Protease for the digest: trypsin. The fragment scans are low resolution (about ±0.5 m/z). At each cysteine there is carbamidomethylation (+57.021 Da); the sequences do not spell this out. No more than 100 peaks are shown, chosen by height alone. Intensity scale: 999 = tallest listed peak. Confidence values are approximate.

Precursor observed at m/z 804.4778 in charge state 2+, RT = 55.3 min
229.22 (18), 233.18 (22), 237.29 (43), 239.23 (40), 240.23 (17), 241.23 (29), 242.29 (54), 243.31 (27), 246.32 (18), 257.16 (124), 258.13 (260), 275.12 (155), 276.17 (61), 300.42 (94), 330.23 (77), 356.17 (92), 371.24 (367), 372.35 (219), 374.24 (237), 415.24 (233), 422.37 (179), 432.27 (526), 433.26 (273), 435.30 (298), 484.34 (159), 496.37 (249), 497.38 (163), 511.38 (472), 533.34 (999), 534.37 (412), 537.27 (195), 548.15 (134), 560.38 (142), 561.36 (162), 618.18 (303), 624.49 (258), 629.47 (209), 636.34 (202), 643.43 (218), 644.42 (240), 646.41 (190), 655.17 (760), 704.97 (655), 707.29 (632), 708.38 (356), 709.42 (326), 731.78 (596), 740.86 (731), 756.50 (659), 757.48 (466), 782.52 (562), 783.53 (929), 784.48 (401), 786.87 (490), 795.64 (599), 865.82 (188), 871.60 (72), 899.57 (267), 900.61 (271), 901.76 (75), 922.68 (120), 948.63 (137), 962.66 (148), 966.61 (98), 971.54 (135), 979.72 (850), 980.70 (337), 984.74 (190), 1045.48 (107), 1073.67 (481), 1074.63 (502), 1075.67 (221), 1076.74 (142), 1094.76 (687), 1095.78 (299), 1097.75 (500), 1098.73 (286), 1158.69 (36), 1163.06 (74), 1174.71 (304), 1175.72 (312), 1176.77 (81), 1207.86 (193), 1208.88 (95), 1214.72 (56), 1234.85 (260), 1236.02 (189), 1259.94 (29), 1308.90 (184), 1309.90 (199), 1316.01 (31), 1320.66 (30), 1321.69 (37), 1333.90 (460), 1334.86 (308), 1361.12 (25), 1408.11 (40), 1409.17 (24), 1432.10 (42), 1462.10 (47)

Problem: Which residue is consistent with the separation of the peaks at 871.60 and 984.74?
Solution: The residue mass of leucine or isoleucine (L/I) is 113.08, which matches the gap of 113.14.

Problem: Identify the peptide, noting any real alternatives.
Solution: SLVTLDGGKLIHVQK
Match confidence: almost certain
Other contenders: n/a

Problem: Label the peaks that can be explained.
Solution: 275.12 [y2]; 300.42 [b3]; 374.24 [y3]; 496.37 [b5-H2O]; 511.38 [y4]; 548.15 [y10(2+)]; 618.18 [b12(2+)]; 624.49 [y5]; 629.47 [b6]; 655.17 [y12(2+)]; 795.64 [parent-H2O(2+)]; 871.60 [b9]; 922.68 [y8]; 962.66 [y9-NH3]; 966.61 [b10-H2O]; 979.72 [y9]; 980.70 [y9 13C]; 984.74 [b10]; 1094.76 [y10]; 1095.78 [y10 13C]; 1097.75 [b11]; 1098.73 [b11 13C]; 1207.86 [y11]; 1208.88 [y11 13C]; 1234.85 [b12]; 1236.02 [b12 13C]; 1308.90 [y12]; 1316.01 [b13-H2O]; 1333.90 [b13]; 1334.86 [b13 13C]; 1408.11 [y13]; 1409.17 [y13 13C]; 1462.10 [b14]

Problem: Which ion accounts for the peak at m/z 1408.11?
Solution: m/z 1408.11 = y13; the last 13 residues (VTLDGGKLIHVQK), charge 1+.

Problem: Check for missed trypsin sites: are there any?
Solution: The count is 1, after K9.

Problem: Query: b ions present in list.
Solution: b3, b6, b9, b10, b11, b12, b13 and b14.